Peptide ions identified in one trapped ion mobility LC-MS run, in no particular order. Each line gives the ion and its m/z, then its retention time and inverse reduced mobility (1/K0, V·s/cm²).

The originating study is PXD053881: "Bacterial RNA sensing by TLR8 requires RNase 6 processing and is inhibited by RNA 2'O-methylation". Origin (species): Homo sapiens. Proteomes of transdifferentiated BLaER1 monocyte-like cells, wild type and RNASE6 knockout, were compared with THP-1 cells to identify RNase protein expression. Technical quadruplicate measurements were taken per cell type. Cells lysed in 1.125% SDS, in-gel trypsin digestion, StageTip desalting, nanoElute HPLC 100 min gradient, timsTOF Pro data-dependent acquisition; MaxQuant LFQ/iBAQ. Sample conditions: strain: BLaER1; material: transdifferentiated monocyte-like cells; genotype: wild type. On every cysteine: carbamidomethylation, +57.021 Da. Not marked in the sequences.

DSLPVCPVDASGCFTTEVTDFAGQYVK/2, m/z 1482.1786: 89.3 min, 1/K0 1.417
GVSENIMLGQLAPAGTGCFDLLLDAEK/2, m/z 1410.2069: 90.5 min, 1/K0 1.407
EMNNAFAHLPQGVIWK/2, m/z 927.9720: 72.5 min, 1/K0 1.160
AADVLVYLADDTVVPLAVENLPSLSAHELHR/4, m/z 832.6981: 91.7 min, 1/K0 1.020
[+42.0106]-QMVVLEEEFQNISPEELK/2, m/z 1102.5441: 91.2 min, 1/K0 1.270
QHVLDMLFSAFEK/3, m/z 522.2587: 86.6 min, 1/K0 0.783
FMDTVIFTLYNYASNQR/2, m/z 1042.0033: 91.0 min, 1/K0 1.201
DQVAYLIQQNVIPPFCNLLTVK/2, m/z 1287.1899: 93.4 min, 1/K0 1.334
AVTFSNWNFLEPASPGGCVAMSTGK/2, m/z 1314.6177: 85.5 min, 1/K0 1.297
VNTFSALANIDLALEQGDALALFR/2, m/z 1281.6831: 95.2 min, 1/K0 1.366
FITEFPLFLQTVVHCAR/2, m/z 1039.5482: 88.8 min, 1/K0 1.309
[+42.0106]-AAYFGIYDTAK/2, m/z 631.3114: 61.9 min, 1/K0 0.933
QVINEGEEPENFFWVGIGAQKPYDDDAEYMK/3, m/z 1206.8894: 84.4 min, 1/K0 1.075
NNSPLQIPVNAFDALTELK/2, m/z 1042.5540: 91.7 min, 1/K0 1.228
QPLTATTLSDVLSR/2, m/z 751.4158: 71.5 min, 1/K0 1.020
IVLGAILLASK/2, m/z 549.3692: 77.3 min, 1/K0 0.910
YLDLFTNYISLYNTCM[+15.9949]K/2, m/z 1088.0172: 88.5 min, 1/K0 1.221
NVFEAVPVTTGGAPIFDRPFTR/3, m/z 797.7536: 79.9 min, 1/K0 0.943
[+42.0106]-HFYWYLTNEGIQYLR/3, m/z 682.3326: 86.7 min, 1/K0 0.940
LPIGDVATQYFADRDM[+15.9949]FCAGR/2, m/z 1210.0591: 75.3 min, 1/K0 1.348
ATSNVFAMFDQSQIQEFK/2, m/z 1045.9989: 84.8 min, 1/K0 1.189
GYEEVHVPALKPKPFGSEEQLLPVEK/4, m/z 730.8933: 67.2 min, 1/K0 0.978
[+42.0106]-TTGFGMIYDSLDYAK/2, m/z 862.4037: 85.7 min, 1/K0 1.114
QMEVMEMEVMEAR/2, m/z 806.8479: 67.7 min, 1/K0 1.046
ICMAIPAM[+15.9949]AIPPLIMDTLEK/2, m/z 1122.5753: 93.1 min, 1/K0 1.244
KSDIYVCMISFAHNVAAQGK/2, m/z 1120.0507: 75.1 min, 1/K0 1.338
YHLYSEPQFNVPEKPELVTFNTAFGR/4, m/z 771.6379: 78.3 min, 1/K0 0.970
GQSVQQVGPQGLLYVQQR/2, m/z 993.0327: 60.8 min, 1/K0 1.140
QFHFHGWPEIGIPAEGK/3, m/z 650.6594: 68.7 min, 1/K0 0.879
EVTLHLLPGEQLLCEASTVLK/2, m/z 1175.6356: 88.8 min, 1/K0 1.335
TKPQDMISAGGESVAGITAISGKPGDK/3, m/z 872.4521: 61.4 min, 1/K0 1.106
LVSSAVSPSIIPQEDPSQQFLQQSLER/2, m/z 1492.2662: 82.9 min, 1/K0 1.426
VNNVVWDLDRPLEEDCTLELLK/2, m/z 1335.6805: 85.5 min, 1/K0 1.344
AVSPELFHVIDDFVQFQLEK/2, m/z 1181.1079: 93.9 min, 1/K0 1.281
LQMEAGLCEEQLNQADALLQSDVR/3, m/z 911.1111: 82.3 min, 1/K0 1.002
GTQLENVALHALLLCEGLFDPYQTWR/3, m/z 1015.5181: 94.1 min, 1/K0 1.040
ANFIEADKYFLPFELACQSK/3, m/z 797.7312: 85.8 min, 1/K0 0.930
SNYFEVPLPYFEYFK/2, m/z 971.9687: 91.1 min, 1/K0 1.137
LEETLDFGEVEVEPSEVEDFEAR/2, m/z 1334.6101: 84.5 min, 1/K0 1.328
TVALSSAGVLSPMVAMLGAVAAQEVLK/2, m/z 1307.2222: 95.3 min, 1/K0 1.398
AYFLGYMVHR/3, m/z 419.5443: 56.4 min, 1/K0 0.744
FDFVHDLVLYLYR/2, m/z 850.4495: 92.4 min, 1/K0 1.104
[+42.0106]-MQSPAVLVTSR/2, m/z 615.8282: 67.4 min, 1/K0 0.970
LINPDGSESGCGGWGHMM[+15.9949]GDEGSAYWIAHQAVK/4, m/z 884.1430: 67.3 min, 1/K0 1.082
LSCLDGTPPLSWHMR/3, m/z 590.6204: 65.7 min, 1/K0 0.814
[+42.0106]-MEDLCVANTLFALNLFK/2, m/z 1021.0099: 95.5 min, 1/K0 1.267
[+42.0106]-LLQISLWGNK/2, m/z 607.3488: 87.7 min, 1/K0 0.911